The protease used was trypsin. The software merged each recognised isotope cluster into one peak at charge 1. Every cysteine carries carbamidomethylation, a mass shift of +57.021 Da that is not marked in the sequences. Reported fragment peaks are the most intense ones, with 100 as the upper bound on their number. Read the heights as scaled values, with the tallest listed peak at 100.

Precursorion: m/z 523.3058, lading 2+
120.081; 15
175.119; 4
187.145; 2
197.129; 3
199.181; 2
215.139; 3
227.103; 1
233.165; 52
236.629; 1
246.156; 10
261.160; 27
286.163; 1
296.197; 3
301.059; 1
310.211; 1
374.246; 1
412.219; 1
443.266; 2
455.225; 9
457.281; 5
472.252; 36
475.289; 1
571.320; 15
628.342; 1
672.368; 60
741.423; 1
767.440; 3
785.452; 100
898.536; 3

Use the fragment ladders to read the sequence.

A neutral mass of 1044.597 Da follows from the precursor at m/z 523.3058 with charge 2+.

y ladder (C-terminus first), start = water + proton (19.018):
y1 175.119: +156.101 = R
y2 246.156: +71.037 = A
y4 472.252: +226.096 = a mass that would fit E + P
y5 571.320: +99.068 = V
y6 672.368: +101.048 = T
y7 785.452: +113.084 = L/I
y8 898.536: +113.084 = L/I
Last y ion to MH+: 147.07 = F

With a proton (1.007) as the starting point, the b ladder from the N-terminus reads:
b2 261.160: +260.153 = a mass that would fit F + L/I
b3 374.246: +113.086 = L/I
b4 475.289: +101.043 = T

Sequence with mass gaps: FLLTV(226.096 Da)AR. L = Leu or Ile.

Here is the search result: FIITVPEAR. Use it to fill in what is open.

Gap 226.096 -> PE (226.095)
Whole peptide: calculated 1044.597 Da, measured 1044.597.

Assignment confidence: near certain, 99%
Annotated peaks: 120.081 = immonium F; 175.119 = y1; 187.145 = internal IT-CO; 197.129 = internal VP; 215.139 = internal IT; 227.103 = internal PE; 233.165 = a2; 236.629 = y4 2+; 246.156 = y2; 261.160 = b2; 286.163 = y5 2+; 374.246 = b3; 455.225 = y4-NH3; 457.281 = b4-H2O; 472.252 = y4; 475.289 = b4; 571.320 = y5; 672.368 = y6; 767.440 = y7-H2O; 785.452 = y7; 898.536 = y8